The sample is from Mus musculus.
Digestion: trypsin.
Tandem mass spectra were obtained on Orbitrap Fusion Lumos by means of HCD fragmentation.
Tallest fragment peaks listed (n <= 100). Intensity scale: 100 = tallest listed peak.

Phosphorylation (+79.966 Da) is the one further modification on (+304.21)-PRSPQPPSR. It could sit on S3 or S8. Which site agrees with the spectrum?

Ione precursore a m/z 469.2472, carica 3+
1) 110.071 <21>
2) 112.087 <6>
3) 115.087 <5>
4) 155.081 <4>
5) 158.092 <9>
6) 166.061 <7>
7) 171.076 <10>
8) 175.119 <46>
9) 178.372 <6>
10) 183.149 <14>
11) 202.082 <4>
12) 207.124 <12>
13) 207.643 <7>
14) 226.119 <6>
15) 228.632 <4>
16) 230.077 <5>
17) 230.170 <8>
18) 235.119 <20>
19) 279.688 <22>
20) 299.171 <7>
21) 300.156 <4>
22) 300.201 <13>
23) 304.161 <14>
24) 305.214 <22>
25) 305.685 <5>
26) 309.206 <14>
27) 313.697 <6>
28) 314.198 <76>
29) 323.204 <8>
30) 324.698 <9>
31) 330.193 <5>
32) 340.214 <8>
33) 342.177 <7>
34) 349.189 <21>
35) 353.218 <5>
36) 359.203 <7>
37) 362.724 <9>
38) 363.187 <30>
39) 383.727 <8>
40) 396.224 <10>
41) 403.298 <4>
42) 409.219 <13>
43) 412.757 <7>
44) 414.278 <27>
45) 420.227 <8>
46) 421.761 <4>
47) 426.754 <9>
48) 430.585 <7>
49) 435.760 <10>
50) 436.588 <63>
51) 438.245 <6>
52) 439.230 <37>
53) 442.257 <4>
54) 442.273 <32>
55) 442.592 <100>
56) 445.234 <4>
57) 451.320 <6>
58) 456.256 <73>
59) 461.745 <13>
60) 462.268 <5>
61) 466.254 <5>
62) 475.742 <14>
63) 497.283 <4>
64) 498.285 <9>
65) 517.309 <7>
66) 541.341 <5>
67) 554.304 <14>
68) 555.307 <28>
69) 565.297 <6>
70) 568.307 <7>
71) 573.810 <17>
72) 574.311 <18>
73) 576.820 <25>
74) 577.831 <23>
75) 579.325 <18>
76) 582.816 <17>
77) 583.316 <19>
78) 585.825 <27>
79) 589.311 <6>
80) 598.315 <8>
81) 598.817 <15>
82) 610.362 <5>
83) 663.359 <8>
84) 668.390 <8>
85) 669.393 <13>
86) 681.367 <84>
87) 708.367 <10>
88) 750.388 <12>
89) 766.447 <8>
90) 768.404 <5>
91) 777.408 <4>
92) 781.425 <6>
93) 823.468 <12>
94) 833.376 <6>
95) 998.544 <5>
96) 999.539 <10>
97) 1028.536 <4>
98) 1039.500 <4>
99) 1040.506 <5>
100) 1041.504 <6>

S3 carries the modification: (+304.21)-PRS(+79.97)PQPPSR. Judged by b3++ at 363.187, y4 at 456.256 and y6 at 681.367, the fit is to S3 and not to S8.

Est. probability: 99%
Peak labels:
175.119: y1
359.203: y3
456.256: y4
228.632: y4++
681.367: y6
279.688: b2++
363.187: b3++
475.742: b5++
158.092: y1-NH3
342.177: y3-NH3
438.245: y4-H2O
439.230: y4-NH3
663.359: y6-H2O
750.388: y7-H3PO4
541.341: b2-NH3
314.198: b3-H3PO4++
362.724: b4-H3PO4++
426.754: b5-H3PO4++
436.588: precursor-H3PO4+++
420.227: internal-PQPP
112.087: R-NH3 immonium
305.214: cleaved tag